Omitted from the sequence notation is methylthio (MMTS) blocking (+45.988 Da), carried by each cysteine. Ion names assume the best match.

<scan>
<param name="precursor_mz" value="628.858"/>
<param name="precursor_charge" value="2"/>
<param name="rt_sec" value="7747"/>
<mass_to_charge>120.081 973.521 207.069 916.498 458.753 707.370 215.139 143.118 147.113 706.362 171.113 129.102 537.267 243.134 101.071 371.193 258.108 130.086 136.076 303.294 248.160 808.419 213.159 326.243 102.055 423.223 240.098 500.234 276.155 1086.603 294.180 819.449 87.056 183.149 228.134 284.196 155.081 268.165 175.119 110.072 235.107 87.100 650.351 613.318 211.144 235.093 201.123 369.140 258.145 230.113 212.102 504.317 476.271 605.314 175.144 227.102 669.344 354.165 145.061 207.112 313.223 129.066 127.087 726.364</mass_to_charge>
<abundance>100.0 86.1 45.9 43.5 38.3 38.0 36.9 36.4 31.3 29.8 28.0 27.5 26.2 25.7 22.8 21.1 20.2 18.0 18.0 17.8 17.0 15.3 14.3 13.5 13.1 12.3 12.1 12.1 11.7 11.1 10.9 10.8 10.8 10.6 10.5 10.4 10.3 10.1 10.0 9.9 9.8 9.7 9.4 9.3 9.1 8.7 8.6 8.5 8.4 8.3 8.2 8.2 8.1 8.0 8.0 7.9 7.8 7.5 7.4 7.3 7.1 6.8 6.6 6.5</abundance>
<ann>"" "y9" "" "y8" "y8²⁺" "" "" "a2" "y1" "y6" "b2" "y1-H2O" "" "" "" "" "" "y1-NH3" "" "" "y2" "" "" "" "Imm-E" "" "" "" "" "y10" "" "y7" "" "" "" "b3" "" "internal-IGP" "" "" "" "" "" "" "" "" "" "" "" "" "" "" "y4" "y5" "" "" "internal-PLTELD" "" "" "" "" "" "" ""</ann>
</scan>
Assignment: GLIGPLTELDTK
Confidence: firm
Calculated mass: 1255.7024 Da | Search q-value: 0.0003 | From protein: Transcriptional adapter 3 (Tada3, Q8R0L9) | Protein's organism: Mus musculus | Neutral mass: 1255.701 Da
Looks chimeric with: LEQELFSGGNTGINFEK (3+), giving 243.134 b2; 276.155 y2; 371.193 b3; 423.223 y3; 500.234 b4; 537.267 y4; 613.318 b5; 650.351 y5; 707.370 y6; 808.419 y7

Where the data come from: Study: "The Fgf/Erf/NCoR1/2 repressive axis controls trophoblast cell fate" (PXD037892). Organism: Mus musculus. The sample: strain: TSGFP trophoblast stem cell line; material: trophoblast stem cells; genotype: Tbl1x-3xFlag overexpression; treatment: PD0325901; dose: 3 µM; extract: anti-FLAG co-immunoprecipitation of nuclear extract, on-bead digest; method: Q Exactive HF. Proteins were proteolysed with trypsin. Which fragmentation method? HCD.